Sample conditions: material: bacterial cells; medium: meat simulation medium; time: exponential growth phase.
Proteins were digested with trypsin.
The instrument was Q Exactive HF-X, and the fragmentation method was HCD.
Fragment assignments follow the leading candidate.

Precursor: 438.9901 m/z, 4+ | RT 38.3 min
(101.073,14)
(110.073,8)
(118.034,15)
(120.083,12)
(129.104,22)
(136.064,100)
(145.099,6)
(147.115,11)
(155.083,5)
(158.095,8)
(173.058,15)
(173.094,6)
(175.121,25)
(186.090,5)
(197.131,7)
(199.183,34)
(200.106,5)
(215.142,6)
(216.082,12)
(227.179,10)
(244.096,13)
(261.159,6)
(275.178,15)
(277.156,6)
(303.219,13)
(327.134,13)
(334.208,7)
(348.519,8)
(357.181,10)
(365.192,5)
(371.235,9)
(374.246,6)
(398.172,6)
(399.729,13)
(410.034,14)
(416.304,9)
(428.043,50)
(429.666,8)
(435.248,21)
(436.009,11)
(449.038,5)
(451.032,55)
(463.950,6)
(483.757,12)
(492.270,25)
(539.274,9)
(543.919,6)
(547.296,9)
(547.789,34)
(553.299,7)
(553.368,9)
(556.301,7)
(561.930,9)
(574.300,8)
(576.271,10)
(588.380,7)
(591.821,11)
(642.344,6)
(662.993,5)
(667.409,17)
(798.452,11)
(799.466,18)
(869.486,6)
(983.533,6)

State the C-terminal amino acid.
R (arginine).

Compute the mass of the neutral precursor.
In daltons, 1751.931, from (m/z − 1.00728) × 4.

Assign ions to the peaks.
y1 (175.121) | y2 (303.219) | y3 (416.304) | y4 (553.368) | y5 (667.409) | y5++ (334.208) | y6 (798.452) | y6++ (399.729) | y7 (869.486) | y7++ (435.248) | y8 (983.533) | y8++ (492.270) | y9++ (556.301) | y10++ (591.821) | y15+++ (547.296) | b2 (227.179) | y1-NH3 (158.095) | y8-NH3++ (483.757) | y9-NH3++ (547.789) | a2 (199.183) | int(DGA) (244.096) | int(IDGA) (357.181) | imm(Q) (101.073) | imm(H) (110.073)

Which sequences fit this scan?
1. IIDGATAQNAMNHIKR: confident

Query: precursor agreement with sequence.
The calculated m/z equals 438.9848; accordingly, the error equals +12.1 ppm.